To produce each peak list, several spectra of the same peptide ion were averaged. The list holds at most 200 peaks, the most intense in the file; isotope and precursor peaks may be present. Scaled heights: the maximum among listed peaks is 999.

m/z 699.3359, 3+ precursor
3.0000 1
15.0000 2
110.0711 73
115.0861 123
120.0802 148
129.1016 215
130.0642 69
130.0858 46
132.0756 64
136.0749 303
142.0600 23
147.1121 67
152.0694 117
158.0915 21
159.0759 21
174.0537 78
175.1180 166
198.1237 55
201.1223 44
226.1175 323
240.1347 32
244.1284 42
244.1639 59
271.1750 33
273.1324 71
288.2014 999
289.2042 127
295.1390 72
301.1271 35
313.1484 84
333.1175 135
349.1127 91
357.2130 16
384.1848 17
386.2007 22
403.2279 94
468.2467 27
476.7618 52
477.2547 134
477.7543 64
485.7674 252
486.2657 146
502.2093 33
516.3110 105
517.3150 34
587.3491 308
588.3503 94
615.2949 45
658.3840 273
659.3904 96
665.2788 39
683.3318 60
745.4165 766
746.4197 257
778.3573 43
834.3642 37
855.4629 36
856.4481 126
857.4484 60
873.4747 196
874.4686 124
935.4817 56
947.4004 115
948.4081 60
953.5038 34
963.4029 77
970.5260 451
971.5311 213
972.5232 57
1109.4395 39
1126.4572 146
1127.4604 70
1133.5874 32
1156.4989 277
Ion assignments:
  175.1180 y1+ +R
  288.2014 y2+ +L
  403.2279 y3+ +D
  516.3110 y4+ +I
  587.3491 y5+ +A
  658.3840 y6+ +A
  745.4165 y7+ +S
  873.4747 y8+ +Q
  970.5260 y9+ +P
  485.7674 y9++
  1133.5874 y10+ +Y
  349.1127 b2+ +NW(triox)
  834.3642 b6+
  963.4029 b7+ +E
  1126.4572 b8+ +Y
  158.0915 y1-NH3+
  271.1750 y2-NH3+
  386.2007 y3-NH3+
  855.4629 y8-H2O+
  856.4481 y8-NH3+
  953.5038 y9-NH3+
  476.7618 y9-H2O++
  477.2547 y9-NH3++
  1109.4395 b8-NH3+
  159.0759 internal SA
  198.1237 internal PQ-CO
  226.1175 internal PQ
  244.1284 internal DK
  295.1390 internal PQS-H2O
  313.1484 internal PQS
  357.2130 internal IDK
  384.1848 internal PQSA
  502.2093 internal DKEE
  136.0749 immonium Y
  289.2042 y2+ M+1
  477.7543 y9-NH3++ M+1
  486.2657 y9++ M+1
  517.3150 y4+ M+1
  588.3503 y5+ M+1
  659.3904 y6+ M+1
  746.4197 y7+ M+1
  857.4484 y8-NH3+ M+1
  874.4686 y8+ M+1
  971.5311 y9+ M+1
  972.5232 y9+ M+2
  1127.4604 b8+ M+1
Best hit: NW(triox)IDKEEYPQSAAIDLR, 99%
Modified residues: trioxidation on W2
Calculated monoisotopic mass: 2094.9858 Da
Matched intensity: 76%
Cleavages seen: 12 of 16

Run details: Sample from Escherichia coli. The fragmentation method was HCD.